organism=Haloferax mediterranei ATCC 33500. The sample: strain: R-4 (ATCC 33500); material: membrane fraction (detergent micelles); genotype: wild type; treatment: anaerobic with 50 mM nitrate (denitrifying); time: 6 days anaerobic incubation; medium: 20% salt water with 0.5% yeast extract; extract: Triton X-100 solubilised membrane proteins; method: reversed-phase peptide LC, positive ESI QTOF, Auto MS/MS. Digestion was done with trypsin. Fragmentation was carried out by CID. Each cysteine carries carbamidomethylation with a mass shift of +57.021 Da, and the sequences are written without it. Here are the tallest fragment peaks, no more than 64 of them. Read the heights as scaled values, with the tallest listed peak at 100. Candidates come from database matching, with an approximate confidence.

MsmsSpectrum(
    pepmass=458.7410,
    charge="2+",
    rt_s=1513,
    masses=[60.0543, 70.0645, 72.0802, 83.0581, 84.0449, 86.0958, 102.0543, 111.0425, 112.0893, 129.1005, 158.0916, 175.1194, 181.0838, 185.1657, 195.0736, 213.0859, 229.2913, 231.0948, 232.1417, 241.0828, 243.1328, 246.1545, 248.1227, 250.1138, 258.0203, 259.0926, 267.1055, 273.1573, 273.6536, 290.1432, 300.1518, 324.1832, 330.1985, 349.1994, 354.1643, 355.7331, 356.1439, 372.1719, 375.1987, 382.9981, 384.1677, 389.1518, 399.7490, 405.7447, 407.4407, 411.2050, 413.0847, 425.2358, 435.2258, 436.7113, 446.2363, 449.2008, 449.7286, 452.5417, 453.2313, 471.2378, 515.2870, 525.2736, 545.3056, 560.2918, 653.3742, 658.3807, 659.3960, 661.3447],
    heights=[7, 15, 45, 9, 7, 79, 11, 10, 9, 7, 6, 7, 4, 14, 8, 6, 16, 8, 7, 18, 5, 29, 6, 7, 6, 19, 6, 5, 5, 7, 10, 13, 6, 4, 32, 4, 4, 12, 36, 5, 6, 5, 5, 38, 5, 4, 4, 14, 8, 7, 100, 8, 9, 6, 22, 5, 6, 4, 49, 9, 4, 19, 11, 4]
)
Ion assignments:
* 175.1194 = y(1)
* 246.1545 = y(2)
* 375.1987 = y(3)
* 446.2363 = y(4)
* 545.3056 = y(5)
* 273.1573 = y(5)^2
* 658.3807 = y(6)
* 259.0926 = b(2)
* 372.1719 = b(3)
* 471.2378 = b(4)
* 158.0916 = y(1)-NH3
* 241.0828 = b(2)-H2O
* 354.1643 = b(3)-H2O
* 453.2313 = b(4)-H2O
* 102.0543 = a(1)
* 231.0948 = a(2)
* 449.7286 = precursor-H2O^2
* 243.1328 = EL internal
* 72.0802 = imm V
* 84.0449 = imm E-H2O
* 86.0958 = imm L/I
Best hit: EELVAEAR
Certainty: 99%
Molecular formula: C38H65N11O15 | Precursor mass error: +1.4 ppm | Share of listed intensity explained: 60% | Backbone bonds with an ion: 6 of 7 | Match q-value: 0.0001 | Protein's organism: Haloferax mediterranei | Neutral mass: 915.467 Da